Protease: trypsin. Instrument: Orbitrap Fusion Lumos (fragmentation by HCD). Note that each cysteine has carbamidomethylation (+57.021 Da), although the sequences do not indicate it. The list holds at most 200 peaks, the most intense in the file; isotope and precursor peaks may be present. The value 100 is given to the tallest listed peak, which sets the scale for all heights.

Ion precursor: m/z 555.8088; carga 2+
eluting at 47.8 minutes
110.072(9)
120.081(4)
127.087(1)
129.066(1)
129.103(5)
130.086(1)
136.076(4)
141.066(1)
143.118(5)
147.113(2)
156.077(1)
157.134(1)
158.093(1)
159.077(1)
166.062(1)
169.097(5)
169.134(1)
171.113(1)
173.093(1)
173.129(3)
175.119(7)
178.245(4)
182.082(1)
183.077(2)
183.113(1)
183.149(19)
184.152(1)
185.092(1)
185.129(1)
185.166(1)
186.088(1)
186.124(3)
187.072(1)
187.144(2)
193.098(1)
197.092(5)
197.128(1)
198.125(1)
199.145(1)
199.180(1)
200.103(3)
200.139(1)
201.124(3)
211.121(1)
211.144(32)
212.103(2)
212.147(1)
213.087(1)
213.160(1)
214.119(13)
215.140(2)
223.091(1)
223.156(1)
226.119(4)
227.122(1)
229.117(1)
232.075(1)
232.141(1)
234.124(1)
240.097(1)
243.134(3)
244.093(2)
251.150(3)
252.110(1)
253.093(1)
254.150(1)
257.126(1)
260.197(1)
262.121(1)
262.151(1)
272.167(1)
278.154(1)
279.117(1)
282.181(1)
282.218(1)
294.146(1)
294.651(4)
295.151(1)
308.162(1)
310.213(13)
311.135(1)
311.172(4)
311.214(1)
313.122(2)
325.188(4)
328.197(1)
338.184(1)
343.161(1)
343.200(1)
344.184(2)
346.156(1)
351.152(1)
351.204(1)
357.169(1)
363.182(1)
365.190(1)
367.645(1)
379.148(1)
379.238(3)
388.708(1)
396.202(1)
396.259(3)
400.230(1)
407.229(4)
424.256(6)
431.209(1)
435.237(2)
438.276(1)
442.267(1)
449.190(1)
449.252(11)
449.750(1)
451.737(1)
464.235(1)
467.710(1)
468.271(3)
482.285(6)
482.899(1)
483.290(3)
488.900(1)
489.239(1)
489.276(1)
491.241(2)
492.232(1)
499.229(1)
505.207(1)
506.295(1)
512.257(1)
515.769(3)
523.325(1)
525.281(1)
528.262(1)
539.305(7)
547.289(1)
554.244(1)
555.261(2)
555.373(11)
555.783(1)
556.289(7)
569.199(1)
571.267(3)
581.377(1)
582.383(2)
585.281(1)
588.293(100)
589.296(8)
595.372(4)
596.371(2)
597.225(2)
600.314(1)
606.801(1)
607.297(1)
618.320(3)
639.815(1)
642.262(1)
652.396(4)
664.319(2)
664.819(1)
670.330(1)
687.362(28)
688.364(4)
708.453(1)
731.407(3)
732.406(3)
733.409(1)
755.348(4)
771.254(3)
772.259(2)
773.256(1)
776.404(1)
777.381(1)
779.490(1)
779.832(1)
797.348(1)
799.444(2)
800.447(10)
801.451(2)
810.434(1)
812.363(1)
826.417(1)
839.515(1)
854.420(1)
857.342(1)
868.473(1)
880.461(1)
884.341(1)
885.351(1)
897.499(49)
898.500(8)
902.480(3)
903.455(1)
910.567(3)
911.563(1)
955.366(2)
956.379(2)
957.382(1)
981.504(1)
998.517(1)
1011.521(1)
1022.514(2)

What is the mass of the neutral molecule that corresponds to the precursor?
Result 1109.603 Da; calc: (m/z − 1.00728) × 2.

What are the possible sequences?
1. VNPLVPQMGR - firm, 99%

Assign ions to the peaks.
175.119 -> y1, 232.141 -> y2, 363.182 -> y3, 491.241 -> y4, 588.293 -> y5, 294.651 -> y5++, 687.362 -> y6, 344.184 -> y6++, 800.447 -> y7, 897.499 -> y8, 449.252 -> y8++, 214.119 -> b2, 311.172 -> b3, 424.256 -> b4, 523.325 -> b5, 158.093 -> y1-NH3, 346.156 -> y3-NH3, 571.267 -> y5-NH3, 670.330 -> y6-NH3, 197.092 -> b2-NH3, 294.146 -> b3-NH3, 407.229 -> b4-NH3, 506.295 -> b5-NH3, 731.407 -> b7-NH3, 186.124 -> a2, 396.259 -> a4, 169.134 -> VP-CO internal, 183.149 -> PL-CO internal, 185.166 -> LV-CO internal, 197.128 -> VP internal, 198.125 -> PQ-CO internal, 211.144 -> PL internal, 212.103 -> NP internal, 213.160 -> LV internal, 226.119 -> PQ internal, 310.213 -> PLV internal, 325.188 -> NPL internal, 184.152 -> PL-CO internal isotope, 212.147 -> PL internal isotope, 227.122 -> PQ internal isotope, 295.151 -> y5++ isotope, 311.214 -> PLV internal isotope, 449.750 -> y8++ isotope, 589.296 -> y5 isotope, 688.364 -> y6 isotope, 732.406 -> b7-NH3 isotope, 733.409 -> b7-NH3 2nd isotope, 801.451 -> y7 isotope, 898.500 -> y8 isotope

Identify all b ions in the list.
b2, b3, b4 and b5.

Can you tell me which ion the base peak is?
m/z 588.293: y5, the last 5 residues (PQMGR), charge 1+.

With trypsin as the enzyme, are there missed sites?
No missed sites.